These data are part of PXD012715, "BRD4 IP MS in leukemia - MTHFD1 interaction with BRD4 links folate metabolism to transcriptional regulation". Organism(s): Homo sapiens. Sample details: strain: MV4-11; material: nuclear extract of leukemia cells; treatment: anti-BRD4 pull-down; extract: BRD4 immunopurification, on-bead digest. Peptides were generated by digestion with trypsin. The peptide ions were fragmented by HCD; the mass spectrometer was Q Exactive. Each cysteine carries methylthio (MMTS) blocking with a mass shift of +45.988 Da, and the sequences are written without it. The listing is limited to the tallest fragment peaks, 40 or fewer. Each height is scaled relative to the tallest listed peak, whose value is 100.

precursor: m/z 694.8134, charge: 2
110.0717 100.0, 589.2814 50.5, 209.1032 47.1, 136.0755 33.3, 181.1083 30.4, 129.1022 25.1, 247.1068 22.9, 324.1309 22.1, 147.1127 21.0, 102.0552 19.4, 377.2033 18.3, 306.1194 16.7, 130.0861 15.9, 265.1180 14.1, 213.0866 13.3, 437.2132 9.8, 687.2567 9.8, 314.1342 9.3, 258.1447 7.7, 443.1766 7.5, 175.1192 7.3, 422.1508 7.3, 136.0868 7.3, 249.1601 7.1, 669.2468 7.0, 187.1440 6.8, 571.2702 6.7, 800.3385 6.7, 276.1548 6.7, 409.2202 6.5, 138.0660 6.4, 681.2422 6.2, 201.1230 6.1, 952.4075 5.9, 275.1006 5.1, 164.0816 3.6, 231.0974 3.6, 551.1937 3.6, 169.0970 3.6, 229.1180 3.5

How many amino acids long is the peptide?
Residues: 12.

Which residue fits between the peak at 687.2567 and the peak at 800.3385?
Observed difference: 113.0818. Matching residue: leucine or isoleucine (L/I). Residue mass: 113.0841.

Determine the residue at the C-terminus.
K, that is, lysine.

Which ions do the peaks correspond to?
y1 at 147.1127, y2 at 276.1548, y3 at 377.2033, y5 at 589.2814, y8 at 952.4075, b2 at 209.1032, b3 at 324.1309, b4 at 437.2132, b6 at 687.2567, b7 at 800.3385, y1-H2O at 129.1022, y1-NH3 at 130.0861, y2-H2O at 258.1447, y5-H2O at 571.2702, b3-H2O at 306.1194, b6-H2O at 669.2468, a2 at 181.1083, a4 at 409.2202, internal-DI-CO at 201.1230, internal-PD at 213.0866, internal-DI at 229.1180, internal-TE at 231.0974, internal-PDT at 314.1342, internal-PDTE at 443.1766, Imm-E at 102.0552, Imm-H at 110.0717

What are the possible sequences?
HADICTLPDTEK (almost certain)

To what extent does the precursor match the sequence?
The calculated m/z is 694.8129, so the error is +0.8 ppm.

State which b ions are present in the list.
b2, b3, b4, b6 and b7.